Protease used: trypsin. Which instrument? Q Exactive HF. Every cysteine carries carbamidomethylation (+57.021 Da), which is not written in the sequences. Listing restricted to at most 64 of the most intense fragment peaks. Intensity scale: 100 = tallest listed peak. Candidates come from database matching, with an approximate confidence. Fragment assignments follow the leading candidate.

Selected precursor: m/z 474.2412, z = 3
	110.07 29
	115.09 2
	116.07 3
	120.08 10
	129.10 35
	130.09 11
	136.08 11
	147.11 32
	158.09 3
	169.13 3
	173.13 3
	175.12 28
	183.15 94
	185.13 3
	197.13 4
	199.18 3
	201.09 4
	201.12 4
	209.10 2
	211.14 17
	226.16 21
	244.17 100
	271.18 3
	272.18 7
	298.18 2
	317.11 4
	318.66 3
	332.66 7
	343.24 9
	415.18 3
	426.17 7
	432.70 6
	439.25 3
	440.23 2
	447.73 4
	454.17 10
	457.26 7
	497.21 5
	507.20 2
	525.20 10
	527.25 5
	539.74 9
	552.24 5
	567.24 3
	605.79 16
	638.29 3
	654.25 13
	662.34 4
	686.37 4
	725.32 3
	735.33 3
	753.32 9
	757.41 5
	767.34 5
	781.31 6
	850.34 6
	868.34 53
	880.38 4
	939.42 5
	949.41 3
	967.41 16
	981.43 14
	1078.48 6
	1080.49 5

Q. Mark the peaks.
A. 147.11 y1 +K, 244.17 y2 +P, 343.24 y3 +V, 686.37 y6 +EVD, 757.41 y7 +A, 447.73 y8^2+ +H, 605.79 y12^2+, 662.34 y13^2+ +I, 211.14 b2 +PI, 298.18 b3 +S, 527.25 b6 +GGD, 332.66 b7^2+ +H, 432.70 b9^2+ +AE, 1078.48 b11 +VD, 539.74 b11^2+, 129.10 y1-H2O, 130.09 y1-NH3, 226.16 y2-H2O, 183.15 a2, 169.13 int. VP-CO, 173.13 int. IS-CO, 197.13 int. VP, 201.09 int. AE, 201.12 int. IS, 209.10 int. HA, 317.11 int. SGGD, 415.18 int. AEVD, 110.07 immonium H

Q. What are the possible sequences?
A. {"PISGGDHAEVDVPK": 0.99}

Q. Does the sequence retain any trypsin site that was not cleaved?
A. No.

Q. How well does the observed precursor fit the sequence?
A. We calculate m/z 474.2404, so the error is +1.7 ppm.